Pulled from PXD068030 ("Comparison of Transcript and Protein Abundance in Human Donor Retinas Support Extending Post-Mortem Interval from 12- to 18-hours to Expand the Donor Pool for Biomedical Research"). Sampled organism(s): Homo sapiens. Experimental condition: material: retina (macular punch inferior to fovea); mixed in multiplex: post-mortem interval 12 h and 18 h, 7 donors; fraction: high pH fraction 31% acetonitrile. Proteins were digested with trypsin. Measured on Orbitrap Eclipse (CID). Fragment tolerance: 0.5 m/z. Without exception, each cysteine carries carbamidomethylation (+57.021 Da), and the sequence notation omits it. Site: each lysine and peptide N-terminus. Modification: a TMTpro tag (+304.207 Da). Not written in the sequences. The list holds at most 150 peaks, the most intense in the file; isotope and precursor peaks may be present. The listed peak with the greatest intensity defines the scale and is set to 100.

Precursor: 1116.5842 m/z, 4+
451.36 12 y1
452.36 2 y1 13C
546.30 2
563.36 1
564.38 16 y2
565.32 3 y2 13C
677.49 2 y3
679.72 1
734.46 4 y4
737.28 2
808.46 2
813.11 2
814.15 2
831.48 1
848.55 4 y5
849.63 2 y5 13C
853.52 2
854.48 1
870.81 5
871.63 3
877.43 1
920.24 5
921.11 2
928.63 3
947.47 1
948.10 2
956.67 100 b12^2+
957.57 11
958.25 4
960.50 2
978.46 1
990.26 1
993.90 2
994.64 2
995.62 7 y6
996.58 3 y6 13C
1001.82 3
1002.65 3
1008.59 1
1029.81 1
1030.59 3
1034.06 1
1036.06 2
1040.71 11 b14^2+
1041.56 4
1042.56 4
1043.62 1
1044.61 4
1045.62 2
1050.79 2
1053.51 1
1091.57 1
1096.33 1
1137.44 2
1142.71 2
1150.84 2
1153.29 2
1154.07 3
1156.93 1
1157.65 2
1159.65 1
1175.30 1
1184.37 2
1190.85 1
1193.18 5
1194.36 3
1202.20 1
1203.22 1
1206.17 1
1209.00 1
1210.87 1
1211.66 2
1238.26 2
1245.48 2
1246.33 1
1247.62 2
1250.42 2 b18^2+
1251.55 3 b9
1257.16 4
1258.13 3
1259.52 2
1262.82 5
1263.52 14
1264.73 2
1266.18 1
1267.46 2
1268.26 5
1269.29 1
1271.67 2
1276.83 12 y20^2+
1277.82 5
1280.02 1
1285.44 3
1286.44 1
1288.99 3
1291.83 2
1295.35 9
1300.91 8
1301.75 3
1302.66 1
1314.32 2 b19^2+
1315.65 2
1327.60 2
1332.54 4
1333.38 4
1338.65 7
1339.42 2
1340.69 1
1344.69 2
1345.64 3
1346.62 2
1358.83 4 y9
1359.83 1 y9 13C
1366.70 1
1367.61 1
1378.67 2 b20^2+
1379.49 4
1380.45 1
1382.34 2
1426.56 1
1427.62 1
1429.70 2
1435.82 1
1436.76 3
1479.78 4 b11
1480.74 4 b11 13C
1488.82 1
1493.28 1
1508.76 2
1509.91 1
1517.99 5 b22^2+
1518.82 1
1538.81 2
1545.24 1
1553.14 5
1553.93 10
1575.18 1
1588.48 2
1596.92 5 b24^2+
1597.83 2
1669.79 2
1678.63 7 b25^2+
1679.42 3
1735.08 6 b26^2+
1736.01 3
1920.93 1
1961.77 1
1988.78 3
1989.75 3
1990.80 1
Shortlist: {"GDFLASLENDIKPAFGTNQEDYASYIM[+15.9949]NGIIK": "99%"}
Modified residues: oxidation on M27 | Calculated mass: 4462.3188 Da | Share of listed intensity explained: 42% | Protein match: Vesicle-fusing ATPase (NSF, P46459) | Location: 478-509 | Species: Homo sapiens | Precursor neutral mass: 4462.308 Da